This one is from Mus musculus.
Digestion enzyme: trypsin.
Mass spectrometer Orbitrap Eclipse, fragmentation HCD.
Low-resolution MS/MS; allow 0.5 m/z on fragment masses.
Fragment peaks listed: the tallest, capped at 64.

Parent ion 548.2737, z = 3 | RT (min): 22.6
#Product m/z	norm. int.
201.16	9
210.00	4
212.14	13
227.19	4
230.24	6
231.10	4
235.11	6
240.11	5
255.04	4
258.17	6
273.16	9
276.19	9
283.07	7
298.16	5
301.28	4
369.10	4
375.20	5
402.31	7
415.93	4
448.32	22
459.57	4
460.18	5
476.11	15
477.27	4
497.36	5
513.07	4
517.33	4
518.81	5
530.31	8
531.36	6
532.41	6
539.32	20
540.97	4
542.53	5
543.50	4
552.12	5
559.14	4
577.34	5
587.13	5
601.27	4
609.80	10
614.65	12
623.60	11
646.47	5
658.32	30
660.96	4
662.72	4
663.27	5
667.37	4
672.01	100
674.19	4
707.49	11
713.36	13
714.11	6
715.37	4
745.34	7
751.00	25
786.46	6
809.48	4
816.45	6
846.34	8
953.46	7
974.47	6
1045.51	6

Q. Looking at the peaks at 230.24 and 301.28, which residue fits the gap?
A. The observed gap, 71.04, agrees with the residue mass of alanine (A), 71.04.

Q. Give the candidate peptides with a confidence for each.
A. AASAPEAAQAEEDRVK [99%]

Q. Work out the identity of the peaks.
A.
b3-H2O	212.14
b3	230.24
a4	273.16
b4	301.28
y3	402.31
y12^3	448.32
y4	517.33
y11-H2O^2 or y11-NH3^2	614.65
y11^2	623.60
y5	646.47
y12^2	672.01
y13^2	707.49
y14^2	751.00
y15^2	786.46
y7	846.34
y8	974.47
y9	1045.51

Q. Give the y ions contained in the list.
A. y3, y4, y5, y7, y8, y9, y11, y12, y13, y14 and y15.

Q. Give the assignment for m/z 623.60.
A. m/z 623.60 is assigned as y11^2, that is, the last 11 residues (EAAQAEEDRVK), charge 2+.

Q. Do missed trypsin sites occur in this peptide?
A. Yes, 1: after R14.

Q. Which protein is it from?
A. Tyrosyl-DNA phosphodiesterase 2 (Tdp2, Q9JJX7), residues 19 to 34.